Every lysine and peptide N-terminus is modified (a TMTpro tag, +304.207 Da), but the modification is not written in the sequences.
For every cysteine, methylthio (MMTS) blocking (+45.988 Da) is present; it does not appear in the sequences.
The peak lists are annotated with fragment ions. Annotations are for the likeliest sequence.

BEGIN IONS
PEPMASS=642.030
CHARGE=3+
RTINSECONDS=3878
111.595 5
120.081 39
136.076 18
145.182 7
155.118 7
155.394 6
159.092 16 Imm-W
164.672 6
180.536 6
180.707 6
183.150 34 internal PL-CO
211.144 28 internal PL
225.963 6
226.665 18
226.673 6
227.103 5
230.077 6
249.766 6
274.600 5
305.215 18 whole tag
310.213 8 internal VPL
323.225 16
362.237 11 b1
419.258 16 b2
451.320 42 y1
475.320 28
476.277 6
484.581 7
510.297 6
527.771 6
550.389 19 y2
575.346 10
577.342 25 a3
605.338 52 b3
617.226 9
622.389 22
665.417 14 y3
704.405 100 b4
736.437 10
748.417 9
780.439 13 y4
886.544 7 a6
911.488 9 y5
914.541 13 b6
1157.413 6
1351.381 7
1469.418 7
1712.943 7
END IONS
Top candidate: GGWVPLVMDDVK, probability 0.99
Modified residues: only the fixed ones
Formula: C76[13C]14H144N16[15N]4O23S
Monoisotopic mass: 1923.0785 Da
Share of listed intensity explained: 58%
Cleavages seen: 10 of 11
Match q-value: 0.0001
Protein match: Host cell factor 1 (HCFC1, P51610)
Location: 271-282
Measured neutral mass: 1923.068 Da

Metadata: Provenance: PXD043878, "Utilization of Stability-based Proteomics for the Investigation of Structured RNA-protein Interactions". The sample under study is from Homo sapiens. Recorded for this sample: strain: LNCaP; material: nuclear lysate. The digesting enzyme was trypsin. Spectra from Orbitrap Exploris 480, fragmentation method HCD.